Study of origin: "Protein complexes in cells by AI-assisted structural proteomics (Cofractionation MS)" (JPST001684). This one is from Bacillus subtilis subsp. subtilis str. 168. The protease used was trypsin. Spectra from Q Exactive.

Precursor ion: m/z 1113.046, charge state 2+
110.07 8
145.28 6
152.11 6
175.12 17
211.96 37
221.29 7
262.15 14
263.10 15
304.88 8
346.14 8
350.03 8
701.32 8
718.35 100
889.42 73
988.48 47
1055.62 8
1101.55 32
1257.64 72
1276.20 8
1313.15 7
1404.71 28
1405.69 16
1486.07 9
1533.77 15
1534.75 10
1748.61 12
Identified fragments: y1 = 175.12; b2 = 263.10; b3-H2O = 346.14; y6-NH3 = 701.32; y6 = 718.35; y8 = 889.42; y9 = 988.48; y10 = 1101.55; y12 = 1257.64; y13 = 1404.71; y14 = 1533.77
Sequences that fit:
1) DFTTNLEFGVIVGNPPYGER (90%)
PTMs: none
Formula: C101H149N25O32
Explained intensity: 71%
Bonds covered: 9 of 19
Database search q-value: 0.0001
Protein match: Putative RNA methyltransferase YpsC (ypsC, P50840)
Location: 291-310
Organism: Bacillus subtilis
Observed mass: 2224.077 Da
Order taken from the database: D1-F2, T3-L6, G9-V10, G13-N14, P15-E19